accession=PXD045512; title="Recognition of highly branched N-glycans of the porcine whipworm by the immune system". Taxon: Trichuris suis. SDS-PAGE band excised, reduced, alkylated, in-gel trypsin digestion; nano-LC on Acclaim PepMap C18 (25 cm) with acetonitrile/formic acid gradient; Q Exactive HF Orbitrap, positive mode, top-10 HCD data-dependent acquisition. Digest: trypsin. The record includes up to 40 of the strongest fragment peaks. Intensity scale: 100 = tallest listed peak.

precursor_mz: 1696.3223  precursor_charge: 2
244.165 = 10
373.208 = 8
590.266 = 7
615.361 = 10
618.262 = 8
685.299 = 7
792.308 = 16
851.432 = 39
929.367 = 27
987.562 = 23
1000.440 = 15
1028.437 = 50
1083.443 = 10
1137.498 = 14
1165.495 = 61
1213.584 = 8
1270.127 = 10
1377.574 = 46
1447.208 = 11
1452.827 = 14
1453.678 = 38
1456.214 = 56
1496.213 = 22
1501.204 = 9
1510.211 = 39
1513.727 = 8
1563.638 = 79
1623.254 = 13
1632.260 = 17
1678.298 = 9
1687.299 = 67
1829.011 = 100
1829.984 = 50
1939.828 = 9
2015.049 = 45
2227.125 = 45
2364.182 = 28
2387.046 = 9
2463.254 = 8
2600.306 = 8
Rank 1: HVEDHC[Propionamide]HVHPDADGYRPPVATPPGIHIPEK - 0.40; alternatively something else - 0.60
Fragment annotation:
y3 373.208
a5 590.266
internal PPGIHI 615.361
b5 618.262
b6 792.308
b7 929.367
y9 987.562
a8 1000.440
b8 1028.437
a9 1137.498
b9 1165.495
b11 1377.574
y26-18^2+ 1447.208
y14 1452.827
b26^2+ 1453.678
y26^2+ 1456.214
b27-18^2+ 1501.204
b27^2+ 1510.211
y27^2+ 1513.727
b13 1563.638
b29^2+ 1623.254
p-18^2+ 1687.299
y17 1829.011
b16 1939.828
y19 2015.049
y21 2227.125
y22 2364.182
b21-18 2387.046
y23 2463.254
y24 2600.306